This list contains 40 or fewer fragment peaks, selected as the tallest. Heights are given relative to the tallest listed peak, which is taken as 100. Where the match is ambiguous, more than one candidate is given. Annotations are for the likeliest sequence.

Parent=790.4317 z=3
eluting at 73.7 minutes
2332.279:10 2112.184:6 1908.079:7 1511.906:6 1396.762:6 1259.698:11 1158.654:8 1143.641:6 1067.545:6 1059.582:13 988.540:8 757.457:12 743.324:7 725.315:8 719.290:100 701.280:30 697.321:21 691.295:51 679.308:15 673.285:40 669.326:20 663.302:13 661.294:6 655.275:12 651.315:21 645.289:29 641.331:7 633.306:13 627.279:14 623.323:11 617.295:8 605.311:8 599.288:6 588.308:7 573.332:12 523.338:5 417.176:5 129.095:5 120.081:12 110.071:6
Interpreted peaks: 110.071 is immonium H | 120.081 is immonium F | 573.332 is y5 | 988.540 is y9 | 1059.582 is y10 | 1158.654 is y11 | 1259.698 is y12 | 1396.762 is y13 | 1908.079 is y18 | 2112.184 is y20
Best hit: QEGFALTLLHTVASTNLPLSTR
Assignment confidence: highly likely
PTMs: none; Chemical formula: C105H173N29O33; Mass error: -0.8 ppm; Intensity explained: 15%; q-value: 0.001

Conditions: Enzyme: trypsin.